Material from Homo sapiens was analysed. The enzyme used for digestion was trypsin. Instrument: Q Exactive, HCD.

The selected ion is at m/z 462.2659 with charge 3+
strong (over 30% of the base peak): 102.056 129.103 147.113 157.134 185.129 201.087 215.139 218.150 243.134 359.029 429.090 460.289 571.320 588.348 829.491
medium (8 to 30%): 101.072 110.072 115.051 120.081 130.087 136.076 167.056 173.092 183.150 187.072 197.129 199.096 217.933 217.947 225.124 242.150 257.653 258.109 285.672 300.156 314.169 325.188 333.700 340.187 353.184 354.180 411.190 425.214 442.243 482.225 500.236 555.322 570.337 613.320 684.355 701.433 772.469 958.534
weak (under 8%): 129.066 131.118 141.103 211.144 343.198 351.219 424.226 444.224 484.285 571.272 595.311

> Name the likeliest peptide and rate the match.
LAELEGALQK[+114.0429]AK
Posterior probability: 99%
Lower-ranked matches: none found

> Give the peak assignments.
Imm-Q = 101.072, Imm-E = 102.056, int(GA) = 129.066, y1-H2O+ = 129.103, y1-NH3+ = 130.087, y1+ = 147.113, a2+ = 157.134, int(AE-CO) = 173.092, b2+ = 185.129, int(EG) = 187.072, int(AE) = 201.087, int(EL-CO) = 215.139, y2+ = 218.150, int(EL-H2O) = 225.124, int(LQ) = 242.150, int(EL) = 243.134, int(EGA) = 258.109, int(LEG) = 300.156, b3+ = 314.169, y5++ = 351.219, int(QK[+114.0429]A) = 442.243, y3+ = 460.289, int(ALQK[+114.0429]) = 555.322, y4-H2O+ = 570.337, y4-NH3+ = 571.320, y4+ = 588.348, b6-H2O+ = 595.311, b6+ = 613.320, b7+ = 684.355, y5+ = 701.433, y6+ = 772.469, y7+ = 829.491, y8+ = 958.534

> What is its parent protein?
Keratin, type II cuticular Hb3 (KRT83, P78385), residues 373 to 384; it is shared, with other genes numbering 4.

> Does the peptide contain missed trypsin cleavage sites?
There are none.

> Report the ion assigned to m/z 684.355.
Ion b7+ is the peak at m/z 684.355: the first 7 residues (LAELEGA), charge 1+.